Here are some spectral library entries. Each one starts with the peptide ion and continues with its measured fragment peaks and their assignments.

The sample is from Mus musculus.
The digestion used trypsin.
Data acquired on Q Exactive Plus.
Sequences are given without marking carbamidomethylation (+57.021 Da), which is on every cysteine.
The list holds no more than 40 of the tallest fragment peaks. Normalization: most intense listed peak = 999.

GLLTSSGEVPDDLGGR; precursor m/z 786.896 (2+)
110.0708 173
120.0802 226
129.1018 246
136.0749 107
143.1175 207 a2
147.1124 158
157.1336 216
171.1123 95 b2
175.1183 236 y1
187.5786 89
215.1385 146 internal-LT
256.0925 110
260.1980 110
268.3860 89
284.1959 154 b3
402.2462 126 y4
718.5628 445
729.3508 999 y7
788.9202 186
828.4218 390 y8
982.2015 127
1014.4813 466 y10
1101.5242 248 y11
1188.5458 440 y12
1289.6055 230
Confidence: 99%